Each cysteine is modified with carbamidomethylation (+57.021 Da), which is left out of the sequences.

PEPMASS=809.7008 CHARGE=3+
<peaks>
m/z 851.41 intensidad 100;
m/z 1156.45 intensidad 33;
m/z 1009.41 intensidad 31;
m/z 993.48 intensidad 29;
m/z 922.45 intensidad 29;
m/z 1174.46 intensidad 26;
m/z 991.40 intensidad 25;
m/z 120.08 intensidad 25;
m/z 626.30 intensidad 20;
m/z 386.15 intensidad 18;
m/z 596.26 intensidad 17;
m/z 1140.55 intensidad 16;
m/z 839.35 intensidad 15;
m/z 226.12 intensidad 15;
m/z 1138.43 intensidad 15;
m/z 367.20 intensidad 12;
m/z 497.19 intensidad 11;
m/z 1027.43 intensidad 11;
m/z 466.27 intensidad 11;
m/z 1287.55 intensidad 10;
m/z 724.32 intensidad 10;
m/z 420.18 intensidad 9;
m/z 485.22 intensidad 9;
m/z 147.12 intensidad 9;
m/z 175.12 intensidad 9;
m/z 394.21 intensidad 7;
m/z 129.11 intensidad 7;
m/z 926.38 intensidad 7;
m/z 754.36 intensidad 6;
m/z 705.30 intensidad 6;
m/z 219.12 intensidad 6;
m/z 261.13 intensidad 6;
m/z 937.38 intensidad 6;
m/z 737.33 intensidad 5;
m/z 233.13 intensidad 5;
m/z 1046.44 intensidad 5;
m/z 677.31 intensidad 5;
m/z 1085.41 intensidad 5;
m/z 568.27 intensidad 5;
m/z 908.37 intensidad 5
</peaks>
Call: ACQHVQDSTM[Oxidation]LFAAPQCVGYK [99%]
PTMs: oxidation on M10; Elemental formula: C103H159N29O33S3; Precursor mass error: -0.5 ppm; Bonds covered: 15 of 20; Neutral mass: 2426.081 Da; Stretches of unproven order: A1-H4, G19-K21
Labelled peaks: {"internal PQ": 226.12, "y3": 367.20, "internal PQC": 386.15, "b7^2": 420.18, "y4": 466.27, "internal PQCV": 485.22, "b4": 497.19, "a5": 568.27, "b5": 596.26, "y5": 626.30, "internal PQCVGY": 705.30, "b6": 724.32, "y6-NH3": 737.33, "y6": 754.36, "b7": 839.35, "y7": 851.41, "b8-H2O": 908.37, "y8": 922.45, "b8": 926.38, "y9": 993.48, "b9-H2O": 1009.41, "b9": 1027.43, "y10": 1140.55, "b10-H2O": 1156.45, "b10": 1174.46, "b11": 1287.55}

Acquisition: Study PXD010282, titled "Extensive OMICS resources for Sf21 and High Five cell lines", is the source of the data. Species listed for the study: Spodoptera frugiperda and Trichoplusia ni. Sample details: strain: Sf21; material: cells; extract: tryptic peptides, high pH reversed-phase prefractionated; method: MaxQuant Andromeda peak list, HCD FTMS. Enzyme: trypsin. Fragment m/z values are singly charged equivalents where a charge could be assigned, and as recorded otherwise.